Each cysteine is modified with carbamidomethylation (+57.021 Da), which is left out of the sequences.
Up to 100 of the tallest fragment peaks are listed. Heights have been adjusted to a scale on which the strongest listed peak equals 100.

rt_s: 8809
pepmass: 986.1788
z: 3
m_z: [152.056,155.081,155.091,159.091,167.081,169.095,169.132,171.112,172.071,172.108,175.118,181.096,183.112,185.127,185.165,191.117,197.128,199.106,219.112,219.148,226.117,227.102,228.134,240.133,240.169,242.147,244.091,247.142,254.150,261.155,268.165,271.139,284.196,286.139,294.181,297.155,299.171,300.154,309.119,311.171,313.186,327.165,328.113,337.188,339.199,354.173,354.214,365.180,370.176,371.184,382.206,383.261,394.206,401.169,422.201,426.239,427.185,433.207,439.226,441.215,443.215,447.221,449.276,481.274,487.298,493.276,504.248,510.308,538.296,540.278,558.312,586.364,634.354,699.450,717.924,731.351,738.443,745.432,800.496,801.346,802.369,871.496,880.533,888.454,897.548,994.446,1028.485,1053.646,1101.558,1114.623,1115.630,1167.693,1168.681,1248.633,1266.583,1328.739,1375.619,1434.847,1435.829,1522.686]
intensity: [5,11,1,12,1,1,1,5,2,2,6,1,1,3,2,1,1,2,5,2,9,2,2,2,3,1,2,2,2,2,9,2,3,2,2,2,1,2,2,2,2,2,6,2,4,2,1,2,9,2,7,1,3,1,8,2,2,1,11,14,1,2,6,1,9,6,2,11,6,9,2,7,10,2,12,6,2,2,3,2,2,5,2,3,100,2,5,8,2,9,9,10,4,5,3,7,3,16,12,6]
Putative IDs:
1. FALDGLDFDGVDWAPGLNGVPTLVGALAR: good, 90%
PTMs: none
Formula: C136H206N34O40
Calculated mass: 2955.5131 Da
Cleavages seen: 13 of 28
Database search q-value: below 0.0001
Protein match: Flavin reductase domain protein (SPO1806, Q5LSG2)
Position in protein: 92-120
Species: Ruegeria pomeroyi
Annotation: 175.12: y1; 487.30: y5; 586.36: y6; 699.45: y7; 800.50: y8; 897.55: y9; 449.28: y9++; 1053.65: y11; 1167.69: y12; 1434.85: y15; 717.92: y15++; 219.11: b2; 447.22: b4; 504.25: b5; 994.45: b9; 1522.69: b14; 880.53: y9-NH3; 191.12: a2; 155.08: int PG; 169.13: int VP-CO; 171.11: int GL; 172.07: int NG; 181.10: int PT-H2O; 185.13: int AL; 197.13: int VP; 199.11: int PT; 226.12: int APG; 228.13: int LN; 242.15: int GAL; 254.15: int GVP; 268.17: int PGL; 271.14: int NGV; 286.14: int LDG; 300.15: int ALD; 313.19: int GALA; 339.20: int APGL; 382.21: int PGLN; 401.17: int DGLD; 433.21: int GLDF; 439.23: int PGLNG; 538.30: int PGLNGV; 159.09: W immonium

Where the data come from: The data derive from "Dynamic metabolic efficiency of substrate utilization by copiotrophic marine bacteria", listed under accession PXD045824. Species in the dataset: Alteromonas macleodii and Ruegeria pomeroyi DSS-3. Conditions of this sample: strain: DSS-3; material: cells; medium: glucose + acetate. The sample was digested using trypsin. Data were collected on Orbitrap Fusion.